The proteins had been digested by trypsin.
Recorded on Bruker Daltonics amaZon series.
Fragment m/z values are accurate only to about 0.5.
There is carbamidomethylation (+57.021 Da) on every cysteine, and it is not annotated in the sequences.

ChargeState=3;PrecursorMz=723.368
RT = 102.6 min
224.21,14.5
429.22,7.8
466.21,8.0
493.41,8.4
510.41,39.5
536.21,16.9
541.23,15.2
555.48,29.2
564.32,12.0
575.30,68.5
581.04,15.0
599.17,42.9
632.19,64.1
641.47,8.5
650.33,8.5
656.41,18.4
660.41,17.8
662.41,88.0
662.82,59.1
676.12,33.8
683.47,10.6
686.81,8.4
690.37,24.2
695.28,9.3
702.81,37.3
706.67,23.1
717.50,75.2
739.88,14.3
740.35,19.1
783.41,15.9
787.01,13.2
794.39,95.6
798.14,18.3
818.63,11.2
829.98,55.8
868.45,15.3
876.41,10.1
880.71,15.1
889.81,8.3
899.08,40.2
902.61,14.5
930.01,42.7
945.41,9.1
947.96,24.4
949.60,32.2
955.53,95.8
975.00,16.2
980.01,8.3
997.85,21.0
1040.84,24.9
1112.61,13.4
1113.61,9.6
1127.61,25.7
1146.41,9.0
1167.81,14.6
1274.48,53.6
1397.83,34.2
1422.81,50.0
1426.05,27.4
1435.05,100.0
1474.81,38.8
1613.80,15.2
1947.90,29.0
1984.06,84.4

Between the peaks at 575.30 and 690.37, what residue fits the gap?
Observed 115.07, residue mass 115.03, matched to aspartate (D).

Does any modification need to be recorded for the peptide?
No modification to report.

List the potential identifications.
#1 AISTHALSIFGDHQDVMAVR	almost certain

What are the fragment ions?
y8 = 955.53, y14++ = 794.39, y18+++ = 662.41, y18 = 1984.06, precursor-H2O+++ = 717.50, y5 = 575.30, y15++ = 829.98, b5 = 510.41, y13 = 1474.81, b13++ = 676.12, y10-H2O++ = 555.48, y10 = 1127.61, b18++ = 947.96, y6 = 690.37, b19++ = 997.85, b14++ = 740.35, y10++ = 564.32, y7 = 818.63